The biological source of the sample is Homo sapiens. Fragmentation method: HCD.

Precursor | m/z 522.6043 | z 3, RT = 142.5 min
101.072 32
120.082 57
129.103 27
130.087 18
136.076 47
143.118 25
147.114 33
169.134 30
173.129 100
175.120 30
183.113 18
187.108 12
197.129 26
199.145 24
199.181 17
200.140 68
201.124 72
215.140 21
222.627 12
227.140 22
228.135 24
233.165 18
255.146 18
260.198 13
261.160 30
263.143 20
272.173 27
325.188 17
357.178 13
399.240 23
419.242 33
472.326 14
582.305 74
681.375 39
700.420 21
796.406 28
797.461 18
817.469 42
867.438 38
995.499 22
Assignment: SLSSPVQADVYFPR (99%)
Modifications: none | Molecular formula: C71H108N18O22 | Calculated mass: 1564.7886 Da | Intensity explained: 68% | Source protein: Galectin-related protein (LGALSL, Q3ZCW2) | Position in protein: 22-35
Fragment annotation: immonium Q = 101.072, immonium F = 120.082, immonium Y = 136.076, PV-28 internal = 169.134, a2 = 173.129, y1 = 175.120, b2-18 = 183.113, PV internal = 197.129, VQ-28 internal = 200.140, b2 = 201.124, VQ internal = 228.135, y2-17 = 255.146, VY internal = 263.143, y2 = 272.173, PVQ internal = 325.188, b4-18 = 357.178, y3 = 419.242, y4 = 582.305, y5 = 681.375, y6 = 796.406, y7 = 867.438, y8 = 995.499